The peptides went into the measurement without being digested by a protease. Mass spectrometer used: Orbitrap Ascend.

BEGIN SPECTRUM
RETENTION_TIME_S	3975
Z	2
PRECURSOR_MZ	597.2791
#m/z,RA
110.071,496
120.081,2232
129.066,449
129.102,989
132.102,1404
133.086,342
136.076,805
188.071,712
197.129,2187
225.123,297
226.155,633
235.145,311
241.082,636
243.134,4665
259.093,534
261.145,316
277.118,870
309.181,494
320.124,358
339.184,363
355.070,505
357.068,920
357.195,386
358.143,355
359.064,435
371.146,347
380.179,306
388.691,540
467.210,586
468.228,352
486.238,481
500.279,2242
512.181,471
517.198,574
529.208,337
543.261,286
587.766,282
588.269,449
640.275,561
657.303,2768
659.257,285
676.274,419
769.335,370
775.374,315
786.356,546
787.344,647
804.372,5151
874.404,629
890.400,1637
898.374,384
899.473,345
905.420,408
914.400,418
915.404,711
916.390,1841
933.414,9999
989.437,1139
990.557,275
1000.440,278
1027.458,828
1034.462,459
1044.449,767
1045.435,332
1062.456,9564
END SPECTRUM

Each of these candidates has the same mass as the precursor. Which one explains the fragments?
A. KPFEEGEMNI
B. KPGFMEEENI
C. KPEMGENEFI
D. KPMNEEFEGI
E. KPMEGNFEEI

KPMEGNFEEI, candidate E. The b and y ions that match come to 3 for A, 3 for B, 7 for C, 4 for D and 11 for E.

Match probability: 0.99
Ions assigned: y1+ = 132.102; y2+ = 261.145; b2+ = 226.155; b3+ = 357.195; b4+ = 486.238; b5+ = 543.261; b6+ = 657.303; b7+ = 804.372; b8+ = 933.414; b8++ = 467.210; b9+ = 1062.456; y2-H2O+ = 243.134; b3-H2O+ = 339.184; b4-H2O+ = 468.228; b6-NH3+ = 640.275; b7-H2O+ = 786.356; b7-NH3+ = 787.344; b8-H2O+ = 915.404; b8-NH3+ = 916.390; b9-H2O+ = 1044.449; b9-NH3+ = 1045.435; a8+ = 905.420; a9+ = 1034.462; p-H2O++ = 588.269; internal-EE-H2O = 241.082; internal-EE = 259.093; internal-FE = 277.118; internal-PME = 358.143; internal-PMEGN = 529.208; internal-PMEGNF = 676.274; imm. F = 120.081